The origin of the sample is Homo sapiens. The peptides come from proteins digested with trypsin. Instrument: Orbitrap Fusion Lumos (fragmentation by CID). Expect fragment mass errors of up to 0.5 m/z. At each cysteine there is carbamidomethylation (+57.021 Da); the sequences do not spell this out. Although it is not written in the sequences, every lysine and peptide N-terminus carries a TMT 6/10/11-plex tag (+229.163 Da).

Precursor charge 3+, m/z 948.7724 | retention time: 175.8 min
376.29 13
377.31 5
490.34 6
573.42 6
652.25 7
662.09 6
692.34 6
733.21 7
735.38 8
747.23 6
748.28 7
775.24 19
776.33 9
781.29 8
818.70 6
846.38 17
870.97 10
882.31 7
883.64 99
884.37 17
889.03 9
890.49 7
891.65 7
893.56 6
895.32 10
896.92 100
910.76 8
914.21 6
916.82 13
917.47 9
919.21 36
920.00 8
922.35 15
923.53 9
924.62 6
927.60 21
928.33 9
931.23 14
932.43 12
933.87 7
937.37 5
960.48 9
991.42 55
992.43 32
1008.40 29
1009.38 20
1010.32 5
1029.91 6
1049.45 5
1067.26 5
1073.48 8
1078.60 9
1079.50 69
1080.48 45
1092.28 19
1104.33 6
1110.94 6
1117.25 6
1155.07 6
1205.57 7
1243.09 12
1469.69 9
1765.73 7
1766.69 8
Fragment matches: 652.25 (y4), 781.29 (y5), 991.42 (y7), 1104.33 (y8), 1765.73 (y13), 883.64 (y13++), 919.21 (y14++), 748.28 (b5), 895.32 (b6), 1008.40 (b7), 1079.50 (b8), 870.97 (b13++), 927.60 (b14++), 992.43 (y7 13C), 1009.38 (b7 13C), 1080.48 (b8 13C), 1766.69 (y13 13C)
Shortlist:
  CGETAFIAPQCEM(ox)IPIEW(diox)VCR, 0.40
Observed mass: 2843.295 Da